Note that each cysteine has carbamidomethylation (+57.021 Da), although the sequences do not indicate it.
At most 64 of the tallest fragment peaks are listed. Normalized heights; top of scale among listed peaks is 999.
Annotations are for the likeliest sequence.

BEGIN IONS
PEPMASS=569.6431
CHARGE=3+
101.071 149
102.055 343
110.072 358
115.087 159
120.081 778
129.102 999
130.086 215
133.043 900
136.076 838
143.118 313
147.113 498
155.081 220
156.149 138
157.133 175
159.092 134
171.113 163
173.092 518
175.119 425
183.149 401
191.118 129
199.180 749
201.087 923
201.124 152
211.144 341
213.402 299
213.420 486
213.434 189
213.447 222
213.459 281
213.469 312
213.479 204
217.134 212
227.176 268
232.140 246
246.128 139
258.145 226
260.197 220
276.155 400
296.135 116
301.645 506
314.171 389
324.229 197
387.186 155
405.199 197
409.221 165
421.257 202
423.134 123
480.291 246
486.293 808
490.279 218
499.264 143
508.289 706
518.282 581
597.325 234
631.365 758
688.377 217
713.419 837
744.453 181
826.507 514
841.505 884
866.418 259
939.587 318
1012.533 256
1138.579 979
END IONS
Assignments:
- y1 +K, 147.113
- y2 +E, 276.155
- y3 +E, 405.199
- y4 +I, 518.282
- y5 +I, 631.365
- y6 +L, 744.453
- y7 +P, 841.505
- y7^2, 421.257
- b2 +VA, 171.113
- b3 +S, 258.145
- b5 +HL, 508.289
- b8 +PTC, 866.418
- y1-18, 129.102
- y1-17, 130.086
- y3-18, 387.186
- b5-18, 490.279
- b7-18, 688.377
- a2, 143.118
- a5, 480.291
- internal ASH, 296.135
- internal PLI, 324.229
- internal ASHL, 409.221
- E immonium, 102.055
- H immonium, 110.072
- C(cam) immonium, 133.043
Sequence: VASHLPTCPLIIEEK
Confidence: 99%
Molecular formula: C76H127N19O23S
Share of listed intensity explained: 40%
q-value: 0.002
Observed mass: 1705.907 Da
Termini: one end was not made by the enzyme
Residues whose order the peaks leave open: V1-A2, H4-L5, P6-C8

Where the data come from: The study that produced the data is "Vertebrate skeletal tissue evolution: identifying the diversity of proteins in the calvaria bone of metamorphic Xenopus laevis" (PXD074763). Sample origin: Xenopus laevis. The sample: material: calvaria bone (frontoparietal); time: stage NF60 (metamorphic tadpole). enzyme=trypsin. These spectra were measured on Q Exactive HF-X. Peaks come from MaxQuant's processed lists, in which most multiply charged fragments are given as 1+.